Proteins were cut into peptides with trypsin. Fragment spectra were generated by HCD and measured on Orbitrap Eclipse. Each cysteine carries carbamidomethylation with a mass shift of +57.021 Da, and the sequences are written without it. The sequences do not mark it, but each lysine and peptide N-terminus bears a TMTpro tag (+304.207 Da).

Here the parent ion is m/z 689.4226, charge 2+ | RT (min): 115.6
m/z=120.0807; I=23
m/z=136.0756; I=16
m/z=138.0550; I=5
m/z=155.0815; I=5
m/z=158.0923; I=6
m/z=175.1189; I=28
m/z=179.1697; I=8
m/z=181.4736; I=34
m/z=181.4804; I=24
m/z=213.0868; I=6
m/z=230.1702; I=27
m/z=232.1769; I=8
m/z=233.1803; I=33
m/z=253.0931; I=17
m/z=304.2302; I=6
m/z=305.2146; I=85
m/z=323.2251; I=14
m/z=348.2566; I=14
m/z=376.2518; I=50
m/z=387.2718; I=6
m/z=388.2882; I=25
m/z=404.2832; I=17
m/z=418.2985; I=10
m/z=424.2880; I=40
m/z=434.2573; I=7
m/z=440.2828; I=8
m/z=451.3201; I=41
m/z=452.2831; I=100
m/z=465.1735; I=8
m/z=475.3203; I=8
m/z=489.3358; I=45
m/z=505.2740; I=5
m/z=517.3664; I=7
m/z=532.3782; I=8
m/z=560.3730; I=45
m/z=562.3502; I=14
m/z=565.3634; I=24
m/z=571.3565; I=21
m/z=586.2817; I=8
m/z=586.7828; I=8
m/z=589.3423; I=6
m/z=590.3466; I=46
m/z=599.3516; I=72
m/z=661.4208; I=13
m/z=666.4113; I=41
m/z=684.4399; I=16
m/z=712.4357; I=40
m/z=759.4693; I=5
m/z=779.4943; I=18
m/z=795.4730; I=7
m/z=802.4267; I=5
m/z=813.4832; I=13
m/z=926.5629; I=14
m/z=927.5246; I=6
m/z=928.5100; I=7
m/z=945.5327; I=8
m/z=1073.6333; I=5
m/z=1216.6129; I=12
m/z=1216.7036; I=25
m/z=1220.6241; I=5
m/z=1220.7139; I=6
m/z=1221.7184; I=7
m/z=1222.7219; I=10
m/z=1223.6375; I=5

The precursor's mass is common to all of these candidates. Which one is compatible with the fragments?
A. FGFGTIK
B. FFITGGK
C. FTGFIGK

B, peptide FFITGGK.

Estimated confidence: 0.95
Matched peaks: 120.08 = immonium F; 305.21 = intact tag; 424.29 = a1; 451.32 = y1; 452.28 = b1; 565.36 = y3; 571.36 = a2; 599.35 = b2; 666.41 = y4; 684.44 = a3; 712.44 = b3; 779.49 = y5; 795.47 = b4-H2O; 813.48 = b4; 926.56 = y6; 927.52 = b6